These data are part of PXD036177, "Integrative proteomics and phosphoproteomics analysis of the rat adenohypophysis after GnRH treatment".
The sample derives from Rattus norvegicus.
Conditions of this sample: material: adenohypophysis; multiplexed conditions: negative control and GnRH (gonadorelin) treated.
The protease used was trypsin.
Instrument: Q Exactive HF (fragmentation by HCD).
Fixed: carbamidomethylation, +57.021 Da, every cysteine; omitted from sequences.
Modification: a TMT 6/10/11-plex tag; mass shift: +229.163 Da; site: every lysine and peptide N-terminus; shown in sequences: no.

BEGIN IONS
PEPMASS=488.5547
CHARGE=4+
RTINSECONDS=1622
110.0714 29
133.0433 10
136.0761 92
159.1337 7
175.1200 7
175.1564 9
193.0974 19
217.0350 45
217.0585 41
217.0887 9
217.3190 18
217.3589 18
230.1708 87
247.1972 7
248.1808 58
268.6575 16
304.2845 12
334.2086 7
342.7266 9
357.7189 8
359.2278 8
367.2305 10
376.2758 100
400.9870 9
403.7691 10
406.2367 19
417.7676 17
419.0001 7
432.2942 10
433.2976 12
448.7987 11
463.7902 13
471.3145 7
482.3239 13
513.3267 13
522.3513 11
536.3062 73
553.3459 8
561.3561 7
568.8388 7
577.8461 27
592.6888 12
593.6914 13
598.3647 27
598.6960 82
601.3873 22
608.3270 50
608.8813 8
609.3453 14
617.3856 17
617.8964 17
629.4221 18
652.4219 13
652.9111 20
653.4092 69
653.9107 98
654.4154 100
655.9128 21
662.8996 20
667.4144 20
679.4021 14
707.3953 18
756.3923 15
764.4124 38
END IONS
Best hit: RIQGIEEYKK
Match probability: 0.98
Monoisotopic mass: 1950.1871 Da
Error: +1.3 ppm
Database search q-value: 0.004
Protein match: Cytoplasmic dynein 1 light intermediate chain 1 (Dync1li1, Q9QXU8)
Taxon: Rattus norvegicus
Order taken from the database: R1-Q3, Y8-K9
Annotated peaks: Imm-Y (136.0761) | cleaved tag (230.1708) | b4-NH3 2+ (334.2086) | b4 2+ (342.7266) | y1 (376.2758) | y3 2+ (448.7987) | b6 2+ (463.7902) | b2-NH3 (482.3239) | y4 2+ (513.3267) | y5-H2O 2+ (568.8388) | y5 2+ (577.8461) | y7 2+ (662.8996) | b4-NH3 (667.4144)